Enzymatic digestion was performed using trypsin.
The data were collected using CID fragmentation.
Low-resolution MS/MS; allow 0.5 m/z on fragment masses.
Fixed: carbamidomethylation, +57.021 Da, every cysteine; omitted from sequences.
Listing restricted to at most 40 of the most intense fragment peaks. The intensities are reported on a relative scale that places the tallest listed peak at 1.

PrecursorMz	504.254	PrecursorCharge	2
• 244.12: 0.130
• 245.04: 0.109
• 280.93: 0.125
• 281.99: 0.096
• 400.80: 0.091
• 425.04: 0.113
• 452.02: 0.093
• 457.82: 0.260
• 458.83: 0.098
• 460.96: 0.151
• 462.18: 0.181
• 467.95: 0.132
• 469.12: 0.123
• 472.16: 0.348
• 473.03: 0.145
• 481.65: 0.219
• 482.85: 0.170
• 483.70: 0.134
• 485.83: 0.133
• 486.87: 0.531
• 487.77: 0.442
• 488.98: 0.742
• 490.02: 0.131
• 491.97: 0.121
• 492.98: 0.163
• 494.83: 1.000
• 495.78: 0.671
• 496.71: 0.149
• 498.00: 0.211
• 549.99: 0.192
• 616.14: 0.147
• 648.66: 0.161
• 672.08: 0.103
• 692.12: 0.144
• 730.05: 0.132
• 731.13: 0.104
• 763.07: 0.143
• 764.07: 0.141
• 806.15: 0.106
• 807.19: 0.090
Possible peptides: {"M[+15.9949]PAYWVPK": "90%"}
Molecular formula: C49H70N10O11S; Theoretical neutral mass: 1006.4946 Da; Backbone bonds with an ion: 3 of 7; Observed mass: 1006.493 Da; Stretches of unproven order: M1-P2, Y4-V6, P7-K8
Annotated peaks:
mz,ion
244.12,y2
692.12,y5
763.07,y6
460.96,b4-H2O
494.83,parent-H2O^2